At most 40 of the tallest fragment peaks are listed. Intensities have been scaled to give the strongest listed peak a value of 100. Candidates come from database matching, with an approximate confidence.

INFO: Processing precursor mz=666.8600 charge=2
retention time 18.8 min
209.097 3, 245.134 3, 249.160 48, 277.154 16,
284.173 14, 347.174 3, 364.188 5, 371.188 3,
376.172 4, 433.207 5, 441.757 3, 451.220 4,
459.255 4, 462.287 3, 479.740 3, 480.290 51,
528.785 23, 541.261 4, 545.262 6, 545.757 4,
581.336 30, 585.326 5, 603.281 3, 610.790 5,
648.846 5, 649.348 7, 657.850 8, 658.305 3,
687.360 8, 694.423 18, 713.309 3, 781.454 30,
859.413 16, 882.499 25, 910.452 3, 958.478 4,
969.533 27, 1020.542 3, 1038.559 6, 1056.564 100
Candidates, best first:
1) YISSTSLTPVHK (confidence 99%)
Formula: C60H97N15O19
Precursor error: -2.3 ppm
Matched intensity: 80%
Bonds covered: 9 of 11
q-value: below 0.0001
Neutral mass: 1331.705 Da
What each peak is: 1056.564 is y10, 480.290 is y4, 249.160 is a2, 581.336 is y5, 781.454 is y7, 969.533 is y9, 882.499 is y8, 528.785 is y10++, 694.423 is y6, 277.154 is b2, 284.173 is y2, 657.850 is p-H2O++, 1038.559 is y10-H2O, 364.188 is b3, 585.326 is y11++, 433.207 is b4-H2O, 451.220 is b4, 441.757 is y8++
Another precursor seems to contribute: LMMVGDGPEKEK (2+, m/z 667.33): 376.172 is b3, 687.360 is y6, 859.413 is y8, 958.478 is y9

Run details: The sample under study is from Flavobacterium sp. F52. Conditions of this sample: strain: DSM2064 (UW101); material: whole cells; medium: minimal A medium with glucose. Proteolysis was carried out with trypsin. Recorded on Orbitrap Fusion.